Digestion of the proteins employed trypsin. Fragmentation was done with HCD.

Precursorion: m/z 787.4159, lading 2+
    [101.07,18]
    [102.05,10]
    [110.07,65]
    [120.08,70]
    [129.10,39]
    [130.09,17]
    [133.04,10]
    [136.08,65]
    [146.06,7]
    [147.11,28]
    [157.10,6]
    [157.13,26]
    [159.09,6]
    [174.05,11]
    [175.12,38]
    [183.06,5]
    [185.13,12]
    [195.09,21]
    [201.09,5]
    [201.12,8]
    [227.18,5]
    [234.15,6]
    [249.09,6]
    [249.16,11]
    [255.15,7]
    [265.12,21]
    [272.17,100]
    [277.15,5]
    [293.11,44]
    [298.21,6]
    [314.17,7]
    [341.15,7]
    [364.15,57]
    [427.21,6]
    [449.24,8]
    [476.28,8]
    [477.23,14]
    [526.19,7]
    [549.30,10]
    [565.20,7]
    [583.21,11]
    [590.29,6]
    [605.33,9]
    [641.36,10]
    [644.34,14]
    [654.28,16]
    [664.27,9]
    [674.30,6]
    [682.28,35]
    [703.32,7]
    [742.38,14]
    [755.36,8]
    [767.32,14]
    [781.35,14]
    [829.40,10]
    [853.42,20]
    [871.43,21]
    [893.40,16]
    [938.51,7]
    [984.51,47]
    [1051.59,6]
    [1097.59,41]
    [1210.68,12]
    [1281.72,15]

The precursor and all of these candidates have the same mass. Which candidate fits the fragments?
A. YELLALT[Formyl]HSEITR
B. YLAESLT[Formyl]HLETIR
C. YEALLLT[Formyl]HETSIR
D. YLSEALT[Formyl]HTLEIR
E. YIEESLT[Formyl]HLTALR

It's C: YEALLLT[Formyl]HETSIR.

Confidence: fairly high, 90%
Ions assigned: 102.05 immonium E; 110.07 immonium H; 136.08 immonium Y; 157.13 int AL-28; 175.12 y1; 185.13 int AL; 201.09 int EA; 201.12 int SI; 227.18 int LL; 265.12 a2; 293.11 b2; 298.21 int ALL; 314.17 int EAL; 364.15 b3; 427.21 y7-18^2; 449.24 a4; 476.28 y4; 477.23 b4; 549.30 y9^2; 605.33 y5; 641.36 y11^2; 742.38 y6; 853.42 y7-18; 871.43 y7; 984.51 y8; 1097.59 y9; 1210.68 y10; 1281.72 y11